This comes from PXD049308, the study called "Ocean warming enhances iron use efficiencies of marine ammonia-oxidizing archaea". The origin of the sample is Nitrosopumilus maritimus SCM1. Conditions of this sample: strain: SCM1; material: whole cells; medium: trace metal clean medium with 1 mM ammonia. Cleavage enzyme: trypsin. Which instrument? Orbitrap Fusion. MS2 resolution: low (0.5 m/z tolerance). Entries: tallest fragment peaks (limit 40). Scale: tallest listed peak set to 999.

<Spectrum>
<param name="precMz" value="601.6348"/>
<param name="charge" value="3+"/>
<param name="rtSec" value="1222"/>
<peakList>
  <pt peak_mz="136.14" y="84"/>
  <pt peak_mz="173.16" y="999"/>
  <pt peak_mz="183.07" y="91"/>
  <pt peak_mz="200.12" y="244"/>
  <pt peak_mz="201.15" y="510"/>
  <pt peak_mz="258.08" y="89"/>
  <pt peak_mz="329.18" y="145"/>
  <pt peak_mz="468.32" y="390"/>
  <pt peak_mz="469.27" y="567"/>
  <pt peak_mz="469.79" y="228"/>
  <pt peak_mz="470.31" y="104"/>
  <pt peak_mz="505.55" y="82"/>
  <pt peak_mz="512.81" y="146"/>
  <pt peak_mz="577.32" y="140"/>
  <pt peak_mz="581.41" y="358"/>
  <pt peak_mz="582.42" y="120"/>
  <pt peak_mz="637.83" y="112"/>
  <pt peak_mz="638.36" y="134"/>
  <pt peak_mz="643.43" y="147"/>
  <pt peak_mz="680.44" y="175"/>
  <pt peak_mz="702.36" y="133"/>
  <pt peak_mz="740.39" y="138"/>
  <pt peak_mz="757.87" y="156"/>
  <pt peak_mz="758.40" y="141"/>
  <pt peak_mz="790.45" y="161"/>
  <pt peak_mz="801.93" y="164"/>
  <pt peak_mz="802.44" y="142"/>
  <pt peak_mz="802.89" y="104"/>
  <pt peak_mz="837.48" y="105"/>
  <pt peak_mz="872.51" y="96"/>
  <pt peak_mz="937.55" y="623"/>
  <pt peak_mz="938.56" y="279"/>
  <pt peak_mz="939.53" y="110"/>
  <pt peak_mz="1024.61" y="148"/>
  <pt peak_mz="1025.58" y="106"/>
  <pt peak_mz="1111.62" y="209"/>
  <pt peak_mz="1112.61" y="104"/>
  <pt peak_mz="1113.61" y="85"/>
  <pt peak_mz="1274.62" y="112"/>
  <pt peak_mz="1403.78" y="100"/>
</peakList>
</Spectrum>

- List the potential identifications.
  SIAQEYSSPC[+57.0215]VIGHVR (99%)

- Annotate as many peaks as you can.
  {"y4": 468.32, "y5": 581.41, "y6": 680.44, "y8": 937.55, "y8^2+": 469.27, "y9": 1024.61, "y9^2+": 512.81, "y10": 1111.62, "y11": 1274.62, "y11^2+": 637.83, "y12": 1403.78, "y12^2+": 702.36, "y14^2+": 801.93, "b2": 201.15, "b2-18": 183.07, "a2": 173.16, "imm. Y": 136.14, "y5 isotope": 582.42, "y8 isotope": 938.56, "y9 isotope": 1025.58, "y10 isotope": 1112.61}

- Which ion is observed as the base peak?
  m/z 173.16 represents a2, namely the first 2 residues (SI), charge 1+, minus CO.